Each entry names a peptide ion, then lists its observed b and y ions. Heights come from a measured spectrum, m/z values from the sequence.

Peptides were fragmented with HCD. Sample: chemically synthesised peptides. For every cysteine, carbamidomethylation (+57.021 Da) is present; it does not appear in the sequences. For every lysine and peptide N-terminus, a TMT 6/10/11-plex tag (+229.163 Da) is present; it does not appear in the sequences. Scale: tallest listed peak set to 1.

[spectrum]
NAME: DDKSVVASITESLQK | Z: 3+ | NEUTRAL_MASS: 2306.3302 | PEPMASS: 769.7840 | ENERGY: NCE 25
m/z	Intensität	Zuordnung
376.276	0.50	y1+
504.334	0.75	y2+
551.829	0.25	b6++
587.348	0.25	b7++
617.418	0.25	y3+
630.864	0.50	b8++
687.406	1.00	b9++
704.450	0.50	y4+
737.930	0.50	b10++
802.451	0.75	b11++
833.493	0.25	y5+
845.967	0.50	b12++
902.509	0.50	b13++
934.541	0.75	y6+
966.538	0.50	b14++

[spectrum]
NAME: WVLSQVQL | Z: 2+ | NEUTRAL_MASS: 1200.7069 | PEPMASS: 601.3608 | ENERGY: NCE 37
m/z	Intensität	Zuordnung
132.102	0.10	y1+
260.160	0.16	y2+
359.229	0.03	y3+
416.250	0.33	b1+
515.318	1.00	b2+
628.402	0.79	b3+
715.434	0.49	b4+
843.493	0.96	b5+
942.561	0.18	b6+
1070.620	0.02	b7+

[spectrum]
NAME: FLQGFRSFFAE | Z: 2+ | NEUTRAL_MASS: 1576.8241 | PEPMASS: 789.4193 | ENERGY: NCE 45
m/z	Intensität	Zuordnung
148.060	0.23	y1+
219.098	0.13	y2+
366.166	0.04	y3+
377.239	1.00	b1+
489.790	0.15	b6++
490.323	0.56	b2+
533.306	0.02	b7++
606.840	0.02	b8++
618.381	0.51	b3+
675.403	0.53	b4+
756.367	0.07	y6+
822.471	0.19	b5+
903.436	0.03	y7+
960.457	0.08	y8+
1088.516	0.05	y9+
1201.600	0.08	y10+

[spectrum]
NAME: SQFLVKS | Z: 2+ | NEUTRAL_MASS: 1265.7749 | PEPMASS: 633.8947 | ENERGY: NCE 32
m/z	Intensität	Zuordnung
317.202	0.30	b1+
445.261	0.30	b2+
463.308	0.35	y2+
562.376	0.28	y3+
581.373	1.00	b6++
592.329	0.26	b3+
675.460	0.23	y4+
705.413	0.30	b4+
804.482	0.28	b5+
822.529	0.20	y5+
950.587	0.14	y6+

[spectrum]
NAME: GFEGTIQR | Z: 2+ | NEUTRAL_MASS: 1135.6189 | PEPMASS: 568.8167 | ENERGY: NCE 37
m/z	Intensität	Zuordnung
175.119	0.93	y1+
287.192	0.10	b1+
303.178	0.06	y2+
352.190	0.03	y6++
416.262	0.04	y3+
434.260	0.16	b2+
563.303	0.29	b3+
574.331	0.38	y5+
620.324	0.33	b4+
703.373	0.32	y6+
721.372	1.00	b5+
834.456	0.27	b6+
850.442	0.11	y7+

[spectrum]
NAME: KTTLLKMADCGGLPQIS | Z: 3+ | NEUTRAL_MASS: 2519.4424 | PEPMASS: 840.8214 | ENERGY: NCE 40
m/z	Intensität	Zuordnung
106.050	0.04	y1+
219.134	0.08	y2+
294.218	0.02	b1++
347.193	0.03	y3+
395.265	0.08	b3++
444.245	0.18	y4+
451.807	0.07	b4++
508.349	0.05	b5++
587.428	0.18	b1+
686.978	0.35	b6++
688.476	0.05	b2+
752.499	0.22	b7++
788.017	0.14	b8++
789.523	0.07	b3+
845.531	0.78	b9++
902.608	0.10	b4+
925.546	0.12	b10++
954.057	0.30	b11++
982.567	1.00	b12++
1015.692	0.09	b5+
1039.109	0.13	b13++
1151.665	0.02	b15++

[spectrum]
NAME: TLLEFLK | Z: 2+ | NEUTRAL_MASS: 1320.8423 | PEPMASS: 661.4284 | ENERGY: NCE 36
m/z	Intensität	Zuordnung
331.218	0.88	b1+
376.276	0.99	y1+
444.302	0.81	b2+
489.360	0.58	y2+
557.386	0.68	b3+
636.428	0.79	y3+
686.429	1.00	b4+
765.471	0.84	y4+
833.497	0.65	b5+
878.555	0.72	y5+
946.581	0.51	b6+
991.639	0.63	y6+

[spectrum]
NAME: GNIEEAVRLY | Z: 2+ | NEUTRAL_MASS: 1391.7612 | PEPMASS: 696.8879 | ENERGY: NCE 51
m/z	Intensität	Zuordnung
182.081	0.07	y1+
287.192	0.29	b1+
295.165	0.05	y2+
401.235	1.00	b2+
451.266	0.07	y3+
514.319	0.66	b3+
550.335	0.03	y4+
621.372	0.10	y5+
643.361	0.88	b4+
750.414	0.05	y6+
772.404	0.68	b5+
843.441	0.17	b6+
879.457	0.02	y7+
942.509	0.03	b7+

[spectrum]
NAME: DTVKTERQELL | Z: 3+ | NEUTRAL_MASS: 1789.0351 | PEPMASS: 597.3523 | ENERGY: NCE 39
m/z	Intensität	Zuordnung
132.102	0.34	y1+
245.186	0.23	y2+
345.197	1.00	b1+
374.229	0.02	y3+
446.245	0.41	b2+
451.789	0.87	b4++
502.313	0.34	b5++
545.313	0.43	b3+
566.834	0.58	b6++
623.372	0.15	y8++
644.885	0.22	b7++
658.388	0.20	y5+
723.430	0.19	y10++
773.435	0.04	b9++
787.431	0.06	y6+
888.479	0.07	y7+
1132.661	0.03	b6+
1245.736	0.04	y8+

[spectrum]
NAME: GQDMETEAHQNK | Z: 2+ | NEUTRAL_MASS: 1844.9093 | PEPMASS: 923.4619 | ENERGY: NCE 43
m/z	Intensität	Zuordnung
287.192	0.19	b1+
376.276	0.23	y1+
415.250	0.17	b2+
490.319	0.31	y2+
530.277	1.00	b3+
618.377	0.28	y3+
661.318	0.19	b4+
755.436	0.15	y4+
790.360	0.34	b5+
826.473	0.14	y5+
891.408	0.17	b6+
955.516	0.03	y6+
1020.451	0.43	b7+
1056.564	0.03	y7+
1091.488	0.27	b8+
1228.547	0.09	b9+

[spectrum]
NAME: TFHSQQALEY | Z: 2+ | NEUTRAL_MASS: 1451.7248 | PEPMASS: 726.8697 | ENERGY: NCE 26
m/z	Intensität	Zuordnung
415.722	0.06	b5++
479.751	0.42	b6++
515.269	1.00	b7++
571.811	0.42	b8++
615.345	0.06	b3+
636.333	0.65	b9++
702.377	0.06	b4+
830.436	0.10	b5+
958.494	0.06	b6+
1029.531	0.10	b7+
1142.616	0.06	b8+

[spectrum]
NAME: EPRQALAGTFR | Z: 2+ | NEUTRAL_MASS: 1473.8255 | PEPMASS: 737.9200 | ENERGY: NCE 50
m/z	Intensität	Zuordnung
175.119	1.00	y1+
322.187	0.18	y2+
359.213	0.89	b1+
423.235	0.06	y3+
456.266	0.08	b2+
462.777	0.04	b6++
480.257	0.10	y4+
498.295	0.03	b7++
526.806	0.02	b8++
551.294	0.14	y5+
558.817	0.06	y10++
612.367	0.17	b3+
664.378	0.09	y6+
735.415	0.11	y7+
740.425	0.04	b4+
811.462	0.03	b5+
863.473	0.10	y8+
995.584	0.02	b7+

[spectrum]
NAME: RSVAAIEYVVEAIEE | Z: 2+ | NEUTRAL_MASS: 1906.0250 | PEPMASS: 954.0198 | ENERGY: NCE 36
m/z	Intensität	Zuordnung
148.060	0.03	y1+
277.103	0.04	y2+
386.271	0.02	b1+
390.187	0.02	y3+
478.790	0.35	b7++
560.322	0.86	b8++
609.856	1.00	b9++
643.409	0.02	b4+
659.390	0.52	b10++
714.446	0.03	b5+
723.911	0.95	b11++
759.430	0.35	b12++
815.972	0.03	b13++
827.530	0.05	b6+
880.493	0.02	b14++
956.573	0.14	b7+
1119.636	0.11	b8+
1218.704	0.10	b9+
1317.773	0.03	b10+
1446.815	0.05	b11+
1517.853	0.03	b12+